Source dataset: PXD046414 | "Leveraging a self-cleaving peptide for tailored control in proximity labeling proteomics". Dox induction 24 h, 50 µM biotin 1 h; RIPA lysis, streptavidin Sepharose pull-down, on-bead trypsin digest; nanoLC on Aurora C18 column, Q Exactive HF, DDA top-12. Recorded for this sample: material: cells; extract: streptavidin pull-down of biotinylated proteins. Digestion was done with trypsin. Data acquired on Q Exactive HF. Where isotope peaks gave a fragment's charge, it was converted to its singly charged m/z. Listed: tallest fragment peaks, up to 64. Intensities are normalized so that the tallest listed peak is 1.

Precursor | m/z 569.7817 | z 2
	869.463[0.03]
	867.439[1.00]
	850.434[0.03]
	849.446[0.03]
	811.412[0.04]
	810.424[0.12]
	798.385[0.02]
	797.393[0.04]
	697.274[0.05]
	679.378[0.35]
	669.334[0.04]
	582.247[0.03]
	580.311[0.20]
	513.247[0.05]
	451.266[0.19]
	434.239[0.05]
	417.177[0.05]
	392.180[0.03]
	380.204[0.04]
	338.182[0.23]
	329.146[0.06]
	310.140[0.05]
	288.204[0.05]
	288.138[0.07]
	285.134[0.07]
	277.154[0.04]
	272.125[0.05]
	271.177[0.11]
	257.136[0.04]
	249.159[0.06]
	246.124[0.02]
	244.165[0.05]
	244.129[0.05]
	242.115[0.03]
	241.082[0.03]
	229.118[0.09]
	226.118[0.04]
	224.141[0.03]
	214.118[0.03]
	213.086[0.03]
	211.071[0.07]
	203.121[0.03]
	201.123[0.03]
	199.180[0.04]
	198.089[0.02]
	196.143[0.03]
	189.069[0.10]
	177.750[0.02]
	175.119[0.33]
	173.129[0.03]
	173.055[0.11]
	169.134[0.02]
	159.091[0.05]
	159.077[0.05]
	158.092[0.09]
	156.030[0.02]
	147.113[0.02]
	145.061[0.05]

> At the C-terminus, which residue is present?
That is arginine (R).

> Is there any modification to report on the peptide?
No reportable modification.

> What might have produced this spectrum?
DGVGMVEYLR (confidence 0.99)

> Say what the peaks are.
867.439 = y7, 679.378 = y5, 175.119 = y1, 580.311 = y4, 451.266 = y3, 810.424 = y6, 271.177 = y2-NH3, 173.055 = b2, 189.069 = internal GM, 158.092 = y1-NH3, 229.118 = internal VE, 288.138 = internal VGM, 249.159 = internal YL-CO, 329.146 = b4, 244.129 = a3, 434.239 = y3-NH3, 145.061 = a2, 417.177 = internal GMVE, 272.125 = b3, 288.204 = y2, 277.154 = internal YL, 201.123 = internal VE-CO, 392.180 = internal VEY, 214.118 = internal GVG

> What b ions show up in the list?
b2, b3 and b4.